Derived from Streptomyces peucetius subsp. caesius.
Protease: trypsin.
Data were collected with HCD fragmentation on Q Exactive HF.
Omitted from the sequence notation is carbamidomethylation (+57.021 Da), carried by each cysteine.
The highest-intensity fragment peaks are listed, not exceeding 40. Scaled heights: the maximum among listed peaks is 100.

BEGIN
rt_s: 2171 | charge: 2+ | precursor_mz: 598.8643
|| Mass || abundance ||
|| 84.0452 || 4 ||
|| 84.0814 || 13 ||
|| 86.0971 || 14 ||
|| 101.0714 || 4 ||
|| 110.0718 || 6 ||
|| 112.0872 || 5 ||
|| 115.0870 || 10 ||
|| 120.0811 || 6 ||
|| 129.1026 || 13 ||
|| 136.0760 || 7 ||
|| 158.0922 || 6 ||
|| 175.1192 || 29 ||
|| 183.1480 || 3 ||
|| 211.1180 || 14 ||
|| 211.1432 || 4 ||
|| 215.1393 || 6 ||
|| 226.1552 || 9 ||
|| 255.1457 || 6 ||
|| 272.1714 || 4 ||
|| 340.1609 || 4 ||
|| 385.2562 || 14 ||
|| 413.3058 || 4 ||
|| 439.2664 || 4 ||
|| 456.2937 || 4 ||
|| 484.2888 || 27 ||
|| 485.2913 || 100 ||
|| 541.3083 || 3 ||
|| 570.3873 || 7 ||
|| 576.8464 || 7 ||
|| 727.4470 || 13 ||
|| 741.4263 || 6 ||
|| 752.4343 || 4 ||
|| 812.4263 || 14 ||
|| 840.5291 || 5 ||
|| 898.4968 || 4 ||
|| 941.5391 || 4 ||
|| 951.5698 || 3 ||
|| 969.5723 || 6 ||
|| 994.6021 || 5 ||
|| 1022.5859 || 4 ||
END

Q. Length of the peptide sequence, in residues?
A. 11 residues.

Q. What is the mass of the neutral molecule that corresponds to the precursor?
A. 1195.714 Da, the result of (m/z minus 1.00728) times 2.

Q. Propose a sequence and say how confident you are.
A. ARELGLTPLAR
Posterior probability: 90%

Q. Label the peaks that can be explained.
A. 84.0452 = E-H2O immonium, 86.0971 = L/I immonium, 112.0872 = R-NH3 immonium, 158.0922 = y1-NH3, 175.1192 = y1, 183.1480 = int(PL-CO), 211.1180 = b2-NH3, 211.1432 = int(PL), 215.1393 = int(LT), 255.1457 = b5-H2O++, 340.1609 = b3-NH3, 439.2664 = y4-NH3, 456.2937 = y4, 485.2913 = y9++, 727.4470 = y7, 741.4263 = b7, 840.5291 = y8, 951.5698 = b9, 969.5723 = y9

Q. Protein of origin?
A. Acetyl-CoA C-acetyltransferase (OGH68_14165, A0ABY6I6G3), residues 277 to 287.